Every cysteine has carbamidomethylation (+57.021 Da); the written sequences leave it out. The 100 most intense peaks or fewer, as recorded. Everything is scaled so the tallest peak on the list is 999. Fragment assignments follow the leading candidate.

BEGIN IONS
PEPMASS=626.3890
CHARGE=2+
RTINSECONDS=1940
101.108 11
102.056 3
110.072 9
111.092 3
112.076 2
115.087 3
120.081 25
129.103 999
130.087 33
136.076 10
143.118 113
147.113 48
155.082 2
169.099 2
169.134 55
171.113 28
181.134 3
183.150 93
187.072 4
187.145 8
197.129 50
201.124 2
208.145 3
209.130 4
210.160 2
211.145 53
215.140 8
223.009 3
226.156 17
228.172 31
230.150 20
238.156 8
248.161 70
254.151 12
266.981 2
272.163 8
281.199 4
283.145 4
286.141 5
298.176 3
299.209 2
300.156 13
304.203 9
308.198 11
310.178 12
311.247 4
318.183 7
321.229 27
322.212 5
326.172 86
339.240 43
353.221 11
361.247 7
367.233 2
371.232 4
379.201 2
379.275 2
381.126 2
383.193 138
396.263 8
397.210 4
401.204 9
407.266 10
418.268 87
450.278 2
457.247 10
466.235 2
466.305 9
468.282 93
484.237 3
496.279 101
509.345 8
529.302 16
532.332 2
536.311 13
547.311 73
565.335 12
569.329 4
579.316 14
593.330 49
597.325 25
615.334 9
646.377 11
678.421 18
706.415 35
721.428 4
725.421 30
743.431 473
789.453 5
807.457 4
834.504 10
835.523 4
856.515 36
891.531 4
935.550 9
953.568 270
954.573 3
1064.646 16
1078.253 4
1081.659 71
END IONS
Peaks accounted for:
imm. K 101.11
imm. E 102.06
y1-H2O 129.10
y1-NH3 130.09
a2 143.12
y1 147.11
int. PV-CO 169.13
b2 171.11
int. PI-CO 183.15
int. EG 187.07
int. IT-CO 187.15
int. PV 197.13
int. PI 211.15
int. IT 215.14
int. KP 226.16
int. VK 228.17
y2-H2O 230.15
y2 248.16
int. GIT-H2O 254.15
int. GIT 272.16
b3-H2O 281.20
int. VEG 286.14
b3 299.21
int. EGI 300.16
int. PIP 308.20
int. PVE 326.17
int. KPI 339.24
y3 361.25
int. PVEG 383.19
b4 396.26
int. EGIT 401.20
int. PIPV 407.27
y4 418.27
y9-H2O(2+) 468.28
int. PVEGI 496.28
b5 509.35
y5-H2O 529.30
y10-H2O(2+) 532.33
int. PIPVE 536.31
y5 547.31
int. PIPVEG 593.33
int. PVEGIT 597.33
y6 646.38
y7-H2O 725.42
y7 743.43
b8 834.50
y8 856.52
b9 891.53
y9-H2O 935.55
y9 953.57
y9 isotope 954.57
y10-NH3 1064.65
y10 1081.66
ID: AVKPIPVEGITK [confident, 99%]
Monoisotopic mass: 1250.7598 Da
Mass error: +2.9 ppm
Matched intensity: 91%
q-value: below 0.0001
Protein match: Flagellar filament outer layer protein FlaA (HMPREF9195_00015, A0AA87NS52)
Protein positions: 120-131
Neutral mass: 1250.763 Da
Stretches of unproven order: A1-V2

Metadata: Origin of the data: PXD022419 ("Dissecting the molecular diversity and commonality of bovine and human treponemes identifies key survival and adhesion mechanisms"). The digestion used trypsin. Mass spectrometer used: Q Exactive.